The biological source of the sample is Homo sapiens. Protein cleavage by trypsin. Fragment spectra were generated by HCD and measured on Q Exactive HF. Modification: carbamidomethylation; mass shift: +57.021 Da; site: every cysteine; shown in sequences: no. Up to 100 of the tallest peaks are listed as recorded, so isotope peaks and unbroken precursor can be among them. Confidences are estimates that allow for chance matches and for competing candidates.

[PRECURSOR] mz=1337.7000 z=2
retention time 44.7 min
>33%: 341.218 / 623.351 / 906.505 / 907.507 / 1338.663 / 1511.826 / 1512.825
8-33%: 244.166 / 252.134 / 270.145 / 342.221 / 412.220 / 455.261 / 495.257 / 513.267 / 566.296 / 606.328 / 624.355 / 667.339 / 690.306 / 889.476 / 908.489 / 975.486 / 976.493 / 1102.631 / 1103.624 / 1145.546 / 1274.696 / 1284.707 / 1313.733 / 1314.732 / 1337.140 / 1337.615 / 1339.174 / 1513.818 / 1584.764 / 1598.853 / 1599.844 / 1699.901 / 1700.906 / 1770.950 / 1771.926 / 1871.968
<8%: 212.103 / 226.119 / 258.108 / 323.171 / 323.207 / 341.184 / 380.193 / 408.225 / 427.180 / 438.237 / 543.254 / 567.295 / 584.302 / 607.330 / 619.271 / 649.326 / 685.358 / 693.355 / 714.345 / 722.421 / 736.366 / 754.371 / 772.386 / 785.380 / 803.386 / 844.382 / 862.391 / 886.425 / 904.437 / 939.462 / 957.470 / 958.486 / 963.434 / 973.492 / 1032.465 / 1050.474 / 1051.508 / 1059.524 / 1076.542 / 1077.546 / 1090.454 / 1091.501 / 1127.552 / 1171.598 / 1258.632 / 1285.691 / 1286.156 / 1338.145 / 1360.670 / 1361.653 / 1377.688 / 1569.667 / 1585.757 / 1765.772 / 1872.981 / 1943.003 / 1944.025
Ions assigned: 623.351 (y6); 906.505 (y9); 341.218 (y3); 907.507 (y9 isotope); 1511.826 (y15); 1512.825 (y15 isotope); 624.355 (y6 isotope); 1313.733 (y13); 1102.631 (y11); 1599.844 (y16 isotope); 1598.853 (y16); 1314.732 (y13 isotope); 566.296 (int. PSVPAN); 1700.906 (y17 isotope); 412.220 (int. PATAA); 606.328 (y6-NH3); 1699.901 (y17); 889.476 (y9-NH3); 1513.818 (y15 2nd isotope); 244.166 (y2); 455.261 (y4); 342.221 (y3 isotope); 252.134 (int. PAT-H2O); 270.145 (int. PAT); 513.267 (int. PATAAT); 1770.950 (y18); 1871.968 (y19); 975.486 (b10); 1145.546 (b12-H2O); 976.493 (b10 isotope); 1943.003 (y20); 1076.542 (b11); 341.184 (int. PATA); 803.386 (b8); 323.207 (y3-H2O); 567.295 (int. PSVPAN isotope); 1872.981 (y19 isotope); 957.470 (b10-H2O); 438.237 (y4-NH3); 904.437 (b9); 1361.653 (b14); 886.425 (b9-H2O); 607.330 (y6-NH3 isotope); 212.103 (int. PN); 785.380 (b8-H2O); 722.421 (y7); 1077.546 (b11 isotope); 380.193 (int. PANP); 408.225 (int. PNPV); 714.345 (b7-H2O)
Proposed peptide: YDIPATAATATSPTPNPVPSVPANPPK 0.90
Monoisotopic mass: 2673.3650 Da
Explained intensity: 71%
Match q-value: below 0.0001
Measured neutral mass: 2673.385 Da
Residues the ladder does not order: Y1-A7, P13-T14, P15-N16, P17-V18, P19-S20, P22-A23, P26-K27